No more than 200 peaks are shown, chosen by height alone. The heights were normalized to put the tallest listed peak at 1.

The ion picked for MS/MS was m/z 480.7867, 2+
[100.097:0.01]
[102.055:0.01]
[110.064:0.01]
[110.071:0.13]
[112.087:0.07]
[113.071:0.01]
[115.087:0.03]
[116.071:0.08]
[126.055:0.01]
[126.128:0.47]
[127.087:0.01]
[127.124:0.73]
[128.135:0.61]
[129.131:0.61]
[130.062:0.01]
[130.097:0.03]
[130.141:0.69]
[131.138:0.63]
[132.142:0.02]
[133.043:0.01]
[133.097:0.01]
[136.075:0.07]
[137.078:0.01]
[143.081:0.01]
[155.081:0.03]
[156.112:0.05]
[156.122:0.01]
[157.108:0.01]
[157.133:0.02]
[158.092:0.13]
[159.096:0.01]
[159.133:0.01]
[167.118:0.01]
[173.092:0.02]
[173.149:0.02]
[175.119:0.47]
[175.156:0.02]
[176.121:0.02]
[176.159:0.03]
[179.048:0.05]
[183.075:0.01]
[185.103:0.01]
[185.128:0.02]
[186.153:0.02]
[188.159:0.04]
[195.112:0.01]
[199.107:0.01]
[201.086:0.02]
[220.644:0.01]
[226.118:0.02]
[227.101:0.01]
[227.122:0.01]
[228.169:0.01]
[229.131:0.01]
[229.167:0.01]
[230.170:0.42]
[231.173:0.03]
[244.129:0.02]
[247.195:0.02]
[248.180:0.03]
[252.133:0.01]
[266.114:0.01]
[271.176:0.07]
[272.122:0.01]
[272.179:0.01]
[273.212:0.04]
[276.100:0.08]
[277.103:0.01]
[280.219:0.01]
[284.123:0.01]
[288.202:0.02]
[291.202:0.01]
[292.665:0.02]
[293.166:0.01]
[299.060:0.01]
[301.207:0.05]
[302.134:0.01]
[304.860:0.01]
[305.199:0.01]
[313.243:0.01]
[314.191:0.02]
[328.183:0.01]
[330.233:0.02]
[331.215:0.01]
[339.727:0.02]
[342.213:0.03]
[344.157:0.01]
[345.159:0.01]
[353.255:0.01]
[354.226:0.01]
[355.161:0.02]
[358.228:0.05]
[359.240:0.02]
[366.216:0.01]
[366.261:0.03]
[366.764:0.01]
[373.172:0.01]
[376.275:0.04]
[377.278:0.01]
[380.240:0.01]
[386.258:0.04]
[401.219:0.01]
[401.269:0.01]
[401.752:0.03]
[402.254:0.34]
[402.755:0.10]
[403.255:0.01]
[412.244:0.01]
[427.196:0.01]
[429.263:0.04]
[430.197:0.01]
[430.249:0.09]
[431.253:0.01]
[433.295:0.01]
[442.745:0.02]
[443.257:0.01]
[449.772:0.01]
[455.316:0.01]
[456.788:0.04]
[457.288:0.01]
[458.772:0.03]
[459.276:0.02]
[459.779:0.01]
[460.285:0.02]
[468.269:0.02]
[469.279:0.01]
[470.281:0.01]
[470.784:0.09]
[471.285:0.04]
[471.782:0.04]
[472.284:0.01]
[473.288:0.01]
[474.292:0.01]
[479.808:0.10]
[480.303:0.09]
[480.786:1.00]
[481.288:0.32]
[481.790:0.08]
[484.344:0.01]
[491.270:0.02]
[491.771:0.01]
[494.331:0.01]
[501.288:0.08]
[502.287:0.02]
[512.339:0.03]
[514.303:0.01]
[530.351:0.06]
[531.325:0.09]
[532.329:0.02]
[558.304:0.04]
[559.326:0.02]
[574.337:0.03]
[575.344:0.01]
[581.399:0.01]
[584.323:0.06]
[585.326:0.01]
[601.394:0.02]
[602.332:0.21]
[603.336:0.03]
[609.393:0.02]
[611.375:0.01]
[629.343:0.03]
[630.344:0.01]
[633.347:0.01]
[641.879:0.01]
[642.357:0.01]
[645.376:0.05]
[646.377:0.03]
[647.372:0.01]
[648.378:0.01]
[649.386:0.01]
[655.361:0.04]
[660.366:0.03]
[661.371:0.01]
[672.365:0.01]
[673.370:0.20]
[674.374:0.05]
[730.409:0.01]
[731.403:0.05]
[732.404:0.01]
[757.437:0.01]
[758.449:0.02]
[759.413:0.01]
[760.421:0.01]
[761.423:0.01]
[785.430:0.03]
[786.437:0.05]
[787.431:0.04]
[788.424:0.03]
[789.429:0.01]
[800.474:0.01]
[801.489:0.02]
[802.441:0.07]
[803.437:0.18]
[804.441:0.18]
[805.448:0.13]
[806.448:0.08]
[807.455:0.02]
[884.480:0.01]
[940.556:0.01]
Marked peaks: y1 = 175.119, y2 = 288.202, y3 = 359.240, y4 = 460.285, y5 = 531.325, y6 = 660.366, b1 = 301.207, b2 = 430.249, b3 = 501.288, b4 = 602.332, b5 = 673.370, y1-H2O = 157.108, y1-NH3 = 158.092, y2-NH3 = 271.176, y3-NH3 = 342.213, y4-NH3 = 443.257, y5-NH3 = 514.303, y6-H2O = 642.357, b2-H2O = 412.244, b4-H2O = 584.323, b5-H2O = 655.361, a1 = 273.212, a2 = 402.254, a4 = 574.337, a5 = 645.376, precursor^2 = 480.786, ATA-H2O internal = 226.118, ATA internal = 244.129, EAT-H2O internal = 284.123, EAT internal = 302.134, EATA internal = 373.172, imm(E) = 102.055, imm(R-NH3) = 112.087, tag ion = 230.170, tag reporter = 126.128, tag reporter = 127.124, tag reporter = 128.135, tag reporter = 129.131, tag reporter = 130.141, tag reporter = 131.138, tag reporter+i = 132.142, y1-NH3+i = 159.096, y1+i = 176.121, ATA-H2O internal+i = 227.122, tag ion+i = 231.173, y2-NH3+i = 272.179, a2+i = 403.255, b2+i = 431.253, precursor^2+i = 481.288, precursor^2+2i = 481.790, b3+i = 502.287, y5+i = 532.329, a4+i = 575.344, b4-H2O+i = 585.326, b4+i = 603.336, a5+i = 646.377, y6+i = 661.371, b5+i = 674.374
Best match: [TMT6plex]-AEATALR (high, 99%)
Chemical formula: C38[13C]4H74N11[15N]O13
Calculated monoisotopic mass: 959.5603 Da
Error: -1.5 ppm
Cleavages seen: 6 of 6
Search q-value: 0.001
Neutral mass: 959.559 Da

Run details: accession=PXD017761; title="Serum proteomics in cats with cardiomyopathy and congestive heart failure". organism=Felis catus. Sample conditions: material: serum. Digest: trypsin. Acquisition was done on Q Exactive.